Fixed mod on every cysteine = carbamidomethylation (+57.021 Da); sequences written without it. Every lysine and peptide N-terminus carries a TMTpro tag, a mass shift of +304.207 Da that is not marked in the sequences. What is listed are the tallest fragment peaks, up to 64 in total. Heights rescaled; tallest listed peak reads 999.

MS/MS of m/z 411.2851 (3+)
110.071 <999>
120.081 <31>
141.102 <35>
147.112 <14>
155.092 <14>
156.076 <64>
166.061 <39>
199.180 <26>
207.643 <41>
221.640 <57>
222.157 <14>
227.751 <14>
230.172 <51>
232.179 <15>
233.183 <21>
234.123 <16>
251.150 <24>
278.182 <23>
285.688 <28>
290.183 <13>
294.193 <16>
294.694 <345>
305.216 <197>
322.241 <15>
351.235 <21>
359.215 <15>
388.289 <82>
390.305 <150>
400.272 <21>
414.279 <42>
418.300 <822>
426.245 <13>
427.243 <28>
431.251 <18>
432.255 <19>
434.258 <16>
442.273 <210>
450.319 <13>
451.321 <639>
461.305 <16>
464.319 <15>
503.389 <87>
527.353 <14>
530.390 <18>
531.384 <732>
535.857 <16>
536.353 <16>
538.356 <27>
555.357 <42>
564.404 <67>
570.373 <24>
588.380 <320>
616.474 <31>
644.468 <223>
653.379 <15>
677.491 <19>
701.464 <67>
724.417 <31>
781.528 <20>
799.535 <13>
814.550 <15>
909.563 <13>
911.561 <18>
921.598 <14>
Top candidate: unidentified
Neutral mass: 1230.833 Da

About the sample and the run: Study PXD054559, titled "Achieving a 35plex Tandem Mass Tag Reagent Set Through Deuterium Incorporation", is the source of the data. Organism(s): Homo sapiens. Experimental condition: material: cells. The proteins had been digested by trypsin. The technique used to fragment the peptides was HCD.